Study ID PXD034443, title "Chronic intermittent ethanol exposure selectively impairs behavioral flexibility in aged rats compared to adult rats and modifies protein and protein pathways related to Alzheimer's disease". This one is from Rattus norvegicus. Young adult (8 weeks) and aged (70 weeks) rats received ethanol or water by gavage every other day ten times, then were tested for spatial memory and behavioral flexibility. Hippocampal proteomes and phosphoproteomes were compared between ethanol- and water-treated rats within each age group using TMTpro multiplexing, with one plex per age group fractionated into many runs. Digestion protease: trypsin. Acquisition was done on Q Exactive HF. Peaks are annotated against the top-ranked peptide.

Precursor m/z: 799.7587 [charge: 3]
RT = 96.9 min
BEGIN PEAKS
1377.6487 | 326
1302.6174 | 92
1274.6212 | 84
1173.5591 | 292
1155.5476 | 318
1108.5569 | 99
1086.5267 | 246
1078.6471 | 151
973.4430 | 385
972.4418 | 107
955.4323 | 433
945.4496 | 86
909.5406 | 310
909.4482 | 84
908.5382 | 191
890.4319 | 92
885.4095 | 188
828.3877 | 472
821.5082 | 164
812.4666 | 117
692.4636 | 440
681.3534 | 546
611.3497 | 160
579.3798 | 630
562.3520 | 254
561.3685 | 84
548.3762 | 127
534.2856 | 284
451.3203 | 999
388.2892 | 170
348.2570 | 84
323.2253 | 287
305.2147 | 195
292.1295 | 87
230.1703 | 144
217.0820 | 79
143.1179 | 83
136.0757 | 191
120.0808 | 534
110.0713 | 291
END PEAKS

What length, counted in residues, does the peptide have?
16 residues long.

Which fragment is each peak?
{"451.3203": "y1+", "579.3798": "y2+", "692.4636": "y3+", "821.5082": "y4+", "908.5382": "y5+", "1078.6471": "y7+", "534.2856": "b2+", "681.3534": "b3+", "828.3877": "b4+", "885.4095": "b5+", "972.4418": "b6+", "561.3685": "y2-H2O+", "562.3520": "y2-NH3+", "1108.5569": "b8-CH4SO+", "217.0820": "internal-SE", "292.1295": "internal-SFG", "120.0808": "imm F", "305.2147": "intact tag"}

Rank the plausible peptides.
  [+304.2071]-NDFM[+15.9949]GSLSFGISELQK[+304.2071] 0.99

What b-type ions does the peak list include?
b2, b3, b4, b5 and b6.